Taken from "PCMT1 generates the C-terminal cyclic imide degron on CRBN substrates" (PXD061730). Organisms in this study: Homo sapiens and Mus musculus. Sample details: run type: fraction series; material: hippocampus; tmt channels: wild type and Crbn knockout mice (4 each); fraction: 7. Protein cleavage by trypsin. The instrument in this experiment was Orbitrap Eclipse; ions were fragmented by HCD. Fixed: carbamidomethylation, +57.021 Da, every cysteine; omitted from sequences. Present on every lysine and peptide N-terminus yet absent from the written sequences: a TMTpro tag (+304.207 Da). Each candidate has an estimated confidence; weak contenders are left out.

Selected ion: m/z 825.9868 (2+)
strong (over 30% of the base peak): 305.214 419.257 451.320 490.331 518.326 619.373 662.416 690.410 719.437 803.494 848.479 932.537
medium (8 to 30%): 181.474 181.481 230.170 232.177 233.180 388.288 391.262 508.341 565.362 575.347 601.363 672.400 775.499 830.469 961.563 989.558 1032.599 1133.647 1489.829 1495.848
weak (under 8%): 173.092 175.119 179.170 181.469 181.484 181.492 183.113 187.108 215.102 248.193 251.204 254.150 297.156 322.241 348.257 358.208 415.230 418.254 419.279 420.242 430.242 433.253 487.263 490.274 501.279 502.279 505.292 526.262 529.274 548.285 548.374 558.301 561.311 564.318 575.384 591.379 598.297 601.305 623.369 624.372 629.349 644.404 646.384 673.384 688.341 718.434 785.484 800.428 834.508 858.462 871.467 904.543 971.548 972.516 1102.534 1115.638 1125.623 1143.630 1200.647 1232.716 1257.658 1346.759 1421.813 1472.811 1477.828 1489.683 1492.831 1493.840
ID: NVTAIQ(deam)GPGGK
Estimated confidence: 99%
Calculated monoisotopic mass: 1649.9598 Da
Error: -0.4 ppm
Bond coverage: 10 of 10
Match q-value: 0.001
Precursor neutral mass: 1649.959 Da
Assigned peaks:
690.410 → b4
419.257 → b1
719.437 → y5
662.416 → y4
619.373 → b3
518.326 → b2
803.494 → b5
932.537 → b6
848.479 → y6
490.331 → a2
305.214 → whole tag
451.320 → y1
961.563 → y7
508.341 → y2
672.400 → b4-H2O
989.558 → b7
1133.647 → y9
775.499 → a5
1032.599 → y8
601.363 → b3-H2O
391.262 → a1
565.362 → y3
591.379 → a3
1232.716 → y10
644.404 → y4-H2O
904.543 → a6
673.384 → b4-NH3
1200.647 → b10
1143.630 → b9
1125.623 → b9-H2O
173.092 → internal TA
1115.638 → y9-H2O
785.484 → b5-H2O
971.548 → b7-H2O